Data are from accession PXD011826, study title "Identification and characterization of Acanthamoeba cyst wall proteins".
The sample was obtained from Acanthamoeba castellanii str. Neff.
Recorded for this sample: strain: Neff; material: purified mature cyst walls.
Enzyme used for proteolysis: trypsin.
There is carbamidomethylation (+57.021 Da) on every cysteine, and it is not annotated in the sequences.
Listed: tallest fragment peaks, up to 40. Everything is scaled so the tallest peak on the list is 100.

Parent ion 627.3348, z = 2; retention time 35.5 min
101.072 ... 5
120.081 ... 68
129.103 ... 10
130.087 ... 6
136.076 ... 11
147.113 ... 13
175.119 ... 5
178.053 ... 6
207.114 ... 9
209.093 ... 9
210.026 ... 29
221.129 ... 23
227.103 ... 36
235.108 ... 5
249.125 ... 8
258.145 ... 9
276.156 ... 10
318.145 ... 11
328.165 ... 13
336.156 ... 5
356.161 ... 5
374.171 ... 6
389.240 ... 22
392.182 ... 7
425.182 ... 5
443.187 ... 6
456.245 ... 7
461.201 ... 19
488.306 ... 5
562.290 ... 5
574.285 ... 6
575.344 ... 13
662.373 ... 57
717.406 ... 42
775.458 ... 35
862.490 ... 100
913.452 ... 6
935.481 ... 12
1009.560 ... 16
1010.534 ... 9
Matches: {"(ac)-TTFSISSVLEK": "99%"}
Mods: acetylation on the N-terminus
Theoretical neutral mass: 1252.6551 Da
Precursor error: -0.0 ppm
Explained intensity: 74%
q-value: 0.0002
From protein: Cullinassociated and neddylation-dissociated 1, putative (ACA1_141950, L8HBC4)
Protein positions: 2-12
Species: Acanthamoeba castellanii
Neutral mass: 1252.655 Da
Fragment ions:
862.490 y8
120.081 F immonium
662.373 y6
227.103 b2-H2O
775.458 y7
221.129 int. TF-CO
389.240 y3
461.201 b4-H2O
1009.560 y9
575.344 y5
147.113 y1
318.145 int. TFS-H2O
276.156 y2
129.103 y1-H2O
207.114 int. FS-CO
258.145 y2-H2O
249.125 int. TF
392.182 b3
374.171 b3-H2O
130.087 y1-NH3
574.285 b5-H2O
488.306 y4
336.156 int. TFS
235.108 int. FS